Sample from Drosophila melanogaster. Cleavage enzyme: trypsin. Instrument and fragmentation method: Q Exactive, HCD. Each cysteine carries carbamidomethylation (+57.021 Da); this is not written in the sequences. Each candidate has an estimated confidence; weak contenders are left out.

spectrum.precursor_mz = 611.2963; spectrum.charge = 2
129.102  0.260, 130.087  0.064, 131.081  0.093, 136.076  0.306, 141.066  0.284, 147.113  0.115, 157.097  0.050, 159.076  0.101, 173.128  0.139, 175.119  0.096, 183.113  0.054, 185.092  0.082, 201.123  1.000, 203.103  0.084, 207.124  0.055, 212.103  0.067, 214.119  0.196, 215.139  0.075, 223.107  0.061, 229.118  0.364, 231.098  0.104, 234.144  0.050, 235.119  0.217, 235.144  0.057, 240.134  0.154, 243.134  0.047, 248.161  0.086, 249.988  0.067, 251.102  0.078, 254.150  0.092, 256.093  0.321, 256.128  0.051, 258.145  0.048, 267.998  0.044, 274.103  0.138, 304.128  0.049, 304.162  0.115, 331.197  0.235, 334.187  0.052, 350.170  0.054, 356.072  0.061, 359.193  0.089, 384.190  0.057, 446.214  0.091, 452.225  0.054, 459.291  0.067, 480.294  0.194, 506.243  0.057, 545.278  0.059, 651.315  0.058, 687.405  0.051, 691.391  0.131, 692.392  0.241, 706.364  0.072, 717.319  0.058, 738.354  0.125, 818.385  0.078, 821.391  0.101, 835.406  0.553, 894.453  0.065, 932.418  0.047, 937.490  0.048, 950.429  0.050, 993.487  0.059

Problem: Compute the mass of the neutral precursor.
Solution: 1220.578 Da. Working: subtract the proton mass 1.00728 from the m/z, then multiply by 2.

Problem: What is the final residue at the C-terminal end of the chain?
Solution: R (arginine).

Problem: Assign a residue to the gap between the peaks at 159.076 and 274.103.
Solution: Delta = 115.027; match: aspartate (D) (residue mass 115.027).

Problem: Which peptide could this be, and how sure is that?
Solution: GTDIPSAQYGGR (prob. 0.99)

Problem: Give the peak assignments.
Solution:
  835.406 y8
  256.093 b3-H2O
  136.076 immonium Y
  141.066 b2-H2O
  274.103 b3
  738.354 y7
  159.076 b2
  175.119 y1
  131.081 a2
  818.385 y8-NH3
  651.315 y6
  384.190 int PSAQ
  452.225 y4
  256.128 int PSA

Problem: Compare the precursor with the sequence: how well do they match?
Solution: The deviation from the calculated m/z of 611.2966 is -0.4 ppm.